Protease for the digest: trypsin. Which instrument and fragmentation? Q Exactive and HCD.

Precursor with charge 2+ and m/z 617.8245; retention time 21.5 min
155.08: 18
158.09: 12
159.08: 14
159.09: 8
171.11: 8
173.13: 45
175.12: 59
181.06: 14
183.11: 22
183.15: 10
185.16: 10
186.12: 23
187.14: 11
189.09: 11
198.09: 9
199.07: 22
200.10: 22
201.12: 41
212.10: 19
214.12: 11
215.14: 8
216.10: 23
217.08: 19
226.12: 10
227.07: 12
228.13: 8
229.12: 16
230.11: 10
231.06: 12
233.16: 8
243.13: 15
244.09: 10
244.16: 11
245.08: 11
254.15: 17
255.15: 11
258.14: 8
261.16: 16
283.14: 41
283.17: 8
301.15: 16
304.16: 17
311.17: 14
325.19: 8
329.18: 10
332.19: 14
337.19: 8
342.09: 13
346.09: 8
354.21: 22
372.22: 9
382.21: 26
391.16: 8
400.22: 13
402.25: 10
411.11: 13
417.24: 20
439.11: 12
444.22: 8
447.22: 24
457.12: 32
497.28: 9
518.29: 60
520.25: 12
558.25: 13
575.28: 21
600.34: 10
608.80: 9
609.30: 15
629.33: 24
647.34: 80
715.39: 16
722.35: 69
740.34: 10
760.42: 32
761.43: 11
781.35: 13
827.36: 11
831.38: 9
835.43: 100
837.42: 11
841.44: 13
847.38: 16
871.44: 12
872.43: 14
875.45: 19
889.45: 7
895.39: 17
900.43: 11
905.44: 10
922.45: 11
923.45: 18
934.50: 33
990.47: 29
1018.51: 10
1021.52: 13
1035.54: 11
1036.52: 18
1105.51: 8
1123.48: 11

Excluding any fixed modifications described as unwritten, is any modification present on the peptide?
No reportable modification.

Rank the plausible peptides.
#1 AGATVLFQDANK (high)

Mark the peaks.
200.10 [b3], 212.10 [internal GAT-H2O], 230.11 [internal GAT], 261.16 [y2], 283.14 [b4-H2O], 301.15 [b4], 329.18 [internal GATV], 332.19 [y3], 372.22 [a5], 382.21 [b5-H2O], 391.16 [internal FQD], 400.22 [b5], 447.22 [y4], 558.25 [y5-NH3], 575.28 [y5], 722.35 [y6], 835.43 [y7], 934.50 [y8], 1035.54 [y9]

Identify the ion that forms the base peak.
m/z 835.43, ion y7, the last 7 residues (LFQDANK), charge 1+.

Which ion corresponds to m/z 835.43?
Peak m/z 835.43 -> y7: the last 7 residues (LFQDANK), charge 1+.